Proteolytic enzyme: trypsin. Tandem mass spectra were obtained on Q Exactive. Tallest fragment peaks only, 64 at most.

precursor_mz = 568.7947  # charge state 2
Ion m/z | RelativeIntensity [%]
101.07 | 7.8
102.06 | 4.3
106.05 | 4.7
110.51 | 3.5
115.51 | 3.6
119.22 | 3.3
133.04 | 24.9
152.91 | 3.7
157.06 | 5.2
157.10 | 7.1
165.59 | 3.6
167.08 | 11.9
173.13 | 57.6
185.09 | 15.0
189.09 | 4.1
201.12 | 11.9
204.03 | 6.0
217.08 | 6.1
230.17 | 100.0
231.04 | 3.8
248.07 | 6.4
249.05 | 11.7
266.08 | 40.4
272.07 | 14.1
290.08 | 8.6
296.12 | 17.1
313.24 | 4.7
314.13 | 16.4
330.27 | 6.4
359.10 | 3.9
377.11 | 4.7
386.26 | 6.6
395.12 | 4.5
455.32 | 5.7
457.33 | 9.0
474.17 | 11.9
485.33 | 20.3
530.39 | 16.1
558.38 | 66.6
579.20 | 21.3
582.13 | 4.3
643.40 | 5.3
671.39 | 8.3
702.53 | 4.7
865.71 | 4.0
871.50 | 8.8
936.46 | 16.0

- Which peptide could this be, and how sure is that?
  1. TVK(+229.16)PSEC(+57.02)S - 0.95

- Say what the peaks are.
  106.05 y1, 266.08 y2, 395.12 y3, 579.20 y5, 936.46 y6, 201.12 b2, 558.38 b3, 871.50 b6, 248.07 y2-H2O, 377.11 y3-H2O, 173.13 a2, 530.39 a3, 157.10 internal PS-CO, 167.08 internal PS-H2O, 185.09 internal PS, 189.09 internal SE-CO, 217.08 internal SE, 272.07 internal EC(+57.02)-H2O, 290.08 internal EC(+57.02), 296.12 internal PSE-H2O, 314.13 internal PSE, 455.32 internal K(+229.16)P, 457.33 internal VK(+229.16), 474.17 internal PSEC(+57.02), 671.39 internal K(+229.16)PSE, 102.06 Imm-E, 133.04 Imm-C(cam), 230.17 cleaved tag

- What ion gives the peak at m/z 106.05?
  m/z 106.05 is assigned as y1, that is, the last residue (S), charge 1+.